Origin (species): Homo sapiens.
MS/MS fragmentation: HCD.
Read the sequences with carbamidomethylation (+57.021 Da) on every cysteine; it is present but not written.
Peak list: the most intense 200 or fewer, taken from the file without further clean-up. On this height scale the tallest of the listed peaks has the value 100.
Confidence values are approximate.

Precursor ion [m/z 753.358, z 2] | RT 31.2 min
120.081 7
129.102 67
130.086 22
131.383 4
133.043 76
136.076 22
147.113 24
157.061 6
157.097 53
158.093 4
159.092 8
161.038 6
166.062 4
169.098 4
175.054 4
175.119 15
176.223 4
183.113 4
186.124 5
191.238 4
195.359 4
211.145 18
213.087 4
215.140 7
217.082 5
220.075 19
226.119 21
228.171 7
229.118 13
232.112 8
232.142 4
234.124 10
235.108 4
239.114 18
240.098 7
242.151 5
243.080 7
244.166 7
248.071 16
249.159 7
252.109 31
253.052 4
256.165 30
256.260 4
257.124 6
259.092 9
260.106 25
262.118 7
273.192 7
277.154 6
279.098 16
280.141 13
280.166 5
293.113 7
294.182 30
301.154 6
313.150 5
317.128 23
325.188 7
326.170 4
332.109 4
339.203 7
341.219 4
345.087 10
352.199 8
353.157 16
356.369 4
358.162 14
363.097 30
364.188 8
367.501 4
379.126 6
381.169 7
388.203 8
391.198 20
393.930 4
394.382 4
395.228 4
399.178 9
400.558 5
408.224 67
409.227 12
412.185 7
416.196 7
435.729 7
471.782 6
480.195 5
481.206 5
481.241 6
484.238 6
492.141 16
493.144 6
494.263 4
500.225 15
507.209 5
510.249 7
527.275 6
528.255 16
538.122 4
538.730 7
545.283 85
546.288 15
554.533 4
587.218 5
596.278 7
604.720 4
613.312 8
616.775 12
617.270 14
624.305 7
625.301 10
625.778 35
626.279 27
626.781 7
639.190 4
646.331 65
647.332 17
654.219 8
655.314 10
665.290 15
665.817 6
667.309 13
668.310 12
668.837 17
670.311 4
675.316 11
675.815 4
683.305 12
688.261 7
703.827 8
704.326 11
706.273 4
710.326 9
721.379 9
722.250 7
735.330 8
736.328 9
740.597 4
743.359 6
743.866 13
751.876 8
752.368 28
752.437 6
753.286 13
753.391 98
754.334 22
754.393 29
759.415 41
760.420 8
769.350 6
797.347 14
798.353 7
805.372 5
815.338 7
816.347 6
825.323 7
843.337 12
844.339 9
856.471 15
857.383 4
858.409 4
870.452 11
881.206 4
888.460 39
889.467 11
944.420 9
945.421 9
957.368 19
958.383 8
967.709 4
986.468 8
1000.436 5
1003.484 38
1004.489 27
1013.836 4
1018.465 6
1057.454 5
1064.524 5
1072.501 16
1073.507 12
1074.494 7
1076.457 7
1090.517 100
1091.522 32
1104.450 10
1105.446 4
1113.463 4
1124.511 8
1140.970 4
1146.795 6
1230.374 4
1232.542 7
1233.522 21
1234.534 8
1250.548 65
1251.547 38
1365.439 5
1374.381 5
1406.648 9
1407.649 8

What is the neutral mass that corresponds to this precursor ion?
1504.701 Da, from (m/z − 1.00728) × 2.

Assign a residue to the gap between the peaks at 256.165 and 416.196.
A difference of 160.031 is observed; it matches cysteine (C) with carbamidomethylation, residue mass 160.031.

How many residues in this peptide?
13 residues.

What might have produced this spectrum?
VGVCSDELTHNFK
Conf.: very high
Runners-up: none close

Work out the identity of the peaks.
120.081: imm F; 129.102: a2; 130.086: y1-NH3; 133.043: imm C(cam); 147.113: y1; 157.097: b2; 215.140: LT internal; 220.075: CS-CO internal; 228.171: a3; 232.112: VC-CO internal; 234.124: NF-CO internal; 239.114: TH internal; 248.071: CS internal; 252.109: HN internal; 256.165: b3; 260.106: VC internal; 262.118: NF internal; 277.154: y2-NH3; 294.182: y2; 317.128: GVC internal; 332.109: SDE internal; 345.087: CSD-H2O internal; 352.199: LTH internal; 353.157: THN internal; 358.162: DEL internal; 363.097: CSD internal; 388.203: a4; 391.198: y3-NH3; 399.178: HNF internal; 408.224: y3; 409.227: y3 isotope; 416.196: b4; 435.729: y7-H2O++; 481.241: ELTH internal; 492.141: CSDE internal; 493.144: CSDE internal isotope; 500.225: THNF internal; 527.275: y4-H2O; 528.255: y4-NH3; 545.283: y4; 546.288: y4 isotope; 616.775: y10-H2O++; 617.270: y10-NH3++; 625.778: y10++; 626.279: y10++ isotope; 626.781: y10++ 2nd isotope; 646.331: y5; 647.332: y5 isotope; 675.316: y11++; 675.815: y11++ isotope; 703.827: y12++; 704.326: y12++ isotope; 759.415: y6; 760.420: y6 isotope; 870.452: y7-H2O; 888.460: y7; 889.467: y7 isotope; 1003.484: y8; 1004.489: y8 isotope; 1072.501: y9-H2O; 1073.507: y9-H2O isotope; 1090.517: y9; 1091.522: y9 isotope; 1232.542: y10-H2O; 1233.522: y10-NH3; 1234.534: y10-NH3 isotope; 1250.548: y10; 1251.547: y10 isotope; 1406.648: y12; 1407.649: y12 isotope

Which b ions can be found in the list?
b2, b3 and b4.

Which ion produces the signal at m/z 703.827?
Assignment for m/z 703.827: y12++, i.e. the last 12 residues (GVCSDELTHNFK), charge 2+.